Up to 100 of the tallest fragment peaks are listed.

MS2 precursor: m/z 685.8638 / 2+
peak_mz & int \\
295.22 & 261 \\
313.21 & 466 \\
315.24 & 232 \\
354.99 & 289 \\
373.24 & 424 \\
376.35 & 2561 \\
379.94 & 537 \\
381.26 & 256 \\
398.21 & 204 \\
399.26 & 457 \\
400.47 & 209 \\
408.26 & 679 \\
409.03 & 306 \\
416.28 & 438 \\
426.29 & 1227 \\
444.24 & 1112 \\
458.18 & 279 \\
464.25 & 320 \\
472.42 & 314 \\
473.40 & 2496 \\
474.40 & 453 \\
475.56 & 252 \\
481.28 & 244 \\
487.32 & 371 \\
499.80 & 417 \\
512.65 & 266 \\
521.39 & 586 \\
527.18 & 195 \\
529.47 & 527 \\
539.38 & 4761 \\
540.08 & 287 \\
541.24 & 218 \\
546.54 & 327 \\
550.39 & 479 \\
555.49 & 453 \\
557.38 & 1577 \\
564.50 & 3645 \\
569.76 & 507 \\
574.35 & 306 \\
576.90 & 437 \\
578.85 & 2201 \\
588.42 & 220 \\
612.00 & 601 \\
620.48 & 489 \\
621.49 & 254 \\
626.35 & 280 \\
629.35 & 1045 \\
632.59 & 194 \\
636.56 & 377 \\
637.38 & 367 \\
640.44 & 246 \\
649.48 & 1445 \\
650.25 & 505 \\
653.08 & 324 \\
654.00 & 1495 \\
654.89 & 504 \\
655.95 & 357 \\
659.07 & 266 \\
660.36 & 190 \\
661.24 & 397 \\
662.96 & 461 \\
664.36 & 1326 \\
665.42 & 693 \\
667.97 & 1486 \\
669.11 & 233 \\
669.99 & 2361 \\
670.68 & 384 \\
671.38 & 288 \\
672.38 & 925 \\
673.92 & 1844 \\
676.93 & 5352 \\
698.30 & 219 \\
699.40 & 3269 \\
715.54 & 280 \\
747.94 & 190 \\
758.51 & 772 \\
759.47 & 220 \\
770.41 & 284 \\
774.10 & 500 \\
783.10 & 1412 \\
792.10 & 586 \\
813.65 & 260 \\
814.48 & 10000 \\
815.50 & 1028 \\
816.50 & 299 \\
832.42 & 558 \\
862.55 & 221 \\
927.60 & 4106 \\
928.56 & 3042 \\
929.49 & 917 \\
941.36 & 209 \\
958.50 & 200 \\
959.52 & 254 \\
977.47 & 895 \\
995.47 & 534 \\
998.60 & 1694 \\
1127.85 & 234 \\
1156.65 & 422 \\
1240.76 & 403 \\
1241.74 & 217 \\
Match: LTGTAIDC(cam)YK(tmt)
Probability: 0.99
Elemental formula: C57[13C]4H100N13[15N]O19S
Calculated mass: 1369.7114 Da
Precursor error: +1.2 ppm
Matched intensity: 53%
Protein's organism: Homo sapiens
Observed mass: 1369.713 Da
Identified fragments:
373.24 b4
376.35 y1
416.28 a5
426.29 b5-H2O
444.24 b5
521.39 y2-H2O
539.38 y2
557.38 b6
578.85 y8^2
629.35 y9^2
672.38 b7
676.93 precursor-H2O^2
699.40 y3
814.48 y4
815.50 y4+i
832.42 b8
927.60 y5
928.56 y5+i
977.47 b9-H2O
995.47 b9
998.60 y6
1156.65 y8

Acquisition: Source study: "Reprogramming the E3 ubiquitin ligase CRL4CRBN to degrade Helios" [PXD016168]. Taxonomy: Homo sapiens. Sample details: run type: fraction series; strain: Jurkat; material: cells; health: T-cell acute lymphoblastic leukemia cell line; time: 4 hours; tmt channels: vehicle (DMSO) x3, ALV1 1 µM, ALV2 1 µM; fraction: 14. The proteins had been digested by trypsin. The peptide ions were fragmented by CID; the mass spectrometer was Orbitrap Fusion Lumos. Fragment masses are of low resolution, good to about 0.5 m/z.